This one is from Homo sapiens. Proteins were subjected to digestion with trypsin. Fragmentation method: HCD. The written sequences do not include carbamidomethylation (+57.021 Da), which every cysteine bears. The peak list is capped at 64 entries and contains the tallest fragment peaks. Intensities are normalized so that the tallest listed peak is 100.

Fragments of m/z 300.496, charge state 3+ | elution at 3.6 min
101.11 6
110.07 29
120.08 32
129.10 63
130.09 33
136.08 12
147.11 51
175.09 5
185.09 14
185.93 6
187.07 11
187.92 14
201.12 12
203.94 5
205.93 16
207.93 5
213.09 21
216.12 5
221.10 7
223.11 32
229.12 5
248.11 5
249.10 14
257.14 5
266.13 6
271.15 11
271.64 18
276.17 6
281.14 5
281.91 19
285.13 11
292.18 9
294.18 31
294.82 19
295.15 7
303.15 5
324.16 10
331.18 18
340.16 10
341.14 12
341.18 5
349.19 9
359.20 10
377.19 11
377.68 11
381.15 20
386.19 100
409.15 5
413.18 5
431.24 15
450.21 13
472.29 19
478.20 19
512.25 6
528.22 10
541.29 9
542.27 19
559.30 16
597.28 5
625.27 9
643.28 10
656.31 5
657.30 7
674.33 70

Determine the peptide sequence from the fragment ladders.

Precursor record: m/z 300.496 | charge 3+ | neutral mass 898.466 Da.

y ladder as read from the C-terminus, with water plus a proton (19.018) as the base:
y1 147.11: +128.09 = K
y2 294.18: +147.07 = F
y3 431.24: +137.06 = H
y4 559.30: +128.06 = Q
y5 674.33: +115.03 = D
The last y ion falls 225.14 short of MH+, which corresponds to a gap that fits K + P (order open)

These steps get as far as {225.14}DQHFK, leaving the gaps open.

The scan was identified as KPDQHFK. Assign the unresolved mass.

225.14 Da is KP, whose residues add up to 225.148.
The peptide's calculated mass is 898.466 Da.

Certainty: 0.99
Explained peaks: 147.11 y1, 294.18 y2, 431.24 y3, 216.12 y3^2, 559.30 y4, 674.33 y5, 386.19 y6^2, 341.18 b3, 377.19 b6^2, 129.10 y1-H2O, 130.09 y1-NH3, 276.17 y2-H2O, 541.29 y4-H2O, 542.27 y4-NH3, 271.64 y4-NH3^2, 656.31 y5-H2O, 657.30 y5-NH3, 377.68 y6-NH3^2, 324.16 b3-NH3, 101.11 a1, 294.82 parent-NH3^3, 185.09 internal PD-CO, 213.09 internal PD, 257.14 internal HF-CO, 266.13 internal QH, 285.13 internal HF, 381.15 internal DQH, 478.20 internal PDQH, 528.22 internal DQHF, 625.27 internal PDQHF, 110.07 imm H, 120.08 imm F